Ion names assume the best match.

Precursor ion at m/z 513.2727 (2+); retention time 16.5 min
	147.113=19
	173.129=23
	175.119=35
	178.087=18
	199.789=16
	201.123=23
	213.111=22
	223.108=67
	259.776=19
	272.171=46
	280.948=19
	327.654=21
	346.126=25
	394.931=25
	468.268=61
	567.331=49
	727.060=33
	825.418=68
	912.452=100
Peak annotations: 175.12 is y1 +R | 468.27 is y4 +GHV | 567.33 is y5 +V | 825.42 is y7 +EE | 912.45 is y8 +S | 201.12 is b2 +IS | 173.13 is a2 | 346.13 is internal SEE
Call: ISEEVGHVR [very strong]
PTMs: none
Chemical formula: C43H72N14O15
Error: +0.7 ppm
Bonds covered: 5 of 8
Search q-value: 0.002
Order taken from the database: G6-V8

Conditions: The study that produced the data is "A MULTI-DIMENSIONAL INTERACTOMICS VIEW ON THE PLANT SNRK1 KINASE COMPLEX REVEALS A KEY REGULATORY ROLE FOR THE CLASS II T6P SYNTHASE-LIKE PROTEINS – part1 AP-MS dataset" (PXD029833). Source organism: Arabidopsis thaliana. Digestion of the proteins employed trypsin.